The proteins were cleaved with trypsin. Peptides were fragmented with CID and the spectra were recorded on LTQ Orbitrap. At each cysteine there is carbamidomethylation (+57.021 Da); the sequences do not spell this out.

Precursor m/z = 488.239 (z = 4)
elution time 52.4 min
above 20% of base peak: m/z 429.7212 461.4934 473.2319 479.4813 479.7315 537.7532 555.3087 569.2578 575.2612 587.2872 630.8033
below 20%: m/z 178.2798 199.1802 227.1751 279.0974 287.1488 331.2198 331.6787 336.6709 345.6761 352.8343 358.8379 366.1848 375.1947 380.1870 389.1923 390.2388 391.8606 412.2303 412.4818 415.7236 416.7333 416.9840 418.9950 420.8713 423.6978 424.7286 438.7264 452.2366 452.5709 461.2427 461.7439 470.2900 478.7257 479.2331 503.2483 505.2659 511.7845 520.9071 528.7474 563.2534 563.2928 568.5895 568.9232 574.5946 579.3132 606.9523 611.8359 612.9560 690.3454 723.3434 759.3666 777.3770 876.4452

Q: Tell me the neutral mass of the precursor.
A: The expression (m/z − 1.00728) × 4 evaluates to 1948.927 Da.

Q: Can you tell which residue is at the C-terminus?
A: Lysine [K].

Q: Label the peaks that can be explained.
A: 366.1848 -> y6 2+, 423.6978 -> y7 2+ +D, 473.2319 -> y8 2+ +V, 537.7532 -> y9 2+ +E, 358.8379 -> y9 3+, 587.2872 -> y10 2+ +V, 391.8606 -> y10 3+, 630.8033 -> y11 2+ +S, 420.8713 -> y11 3+, 723.3434 -> y13 2+ +GQ, 520.9071 -> y14 3+ +N[Deamidated], 575.2612 -> y15 3+ +Y, 612.9560 -> y16 3+ +L, 227.1751 -> b2 +IL, 390.2388 -> b3 +Y, 505.2659 -> b4 +N[Deamidated], 690.3454 -> b6 +GQ, 777.3770 -> b7 +S, 876.4452 -> b8 +V, 528.7474 -> y9-H2O 2+, 759.3666 -> b7-H2O, 199.1802 -> a2, 279.0974 -> int. YN[Deamidated]

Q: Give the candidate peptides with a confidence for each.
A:
- ILYN[Deamidated]GQSVEVDGHSM[Oxidation]RK (90%)
- ILYN[Deamidated]GQSVEVDGH[Oxidation]SMRK (5%)
The peaks do not settle the modification site.

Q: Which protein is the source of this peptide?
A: Receptor-type tyrosine-protein phosphatase F (Ptprf, A2A8L5), residues 1037 to 1053.

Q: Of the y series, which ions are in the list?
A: y6, y7, y8, y9, y10, y11, y13, y14, y15 and y16.

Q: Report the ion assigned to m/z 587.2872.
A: The peak at m/z 587.2872 is assigned to y10 2+, which represents the last 10 residues (VEVDGHSMRK), charge 2+.

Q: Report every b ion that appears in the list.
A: b2, b3, b4, b6, b7 and b8.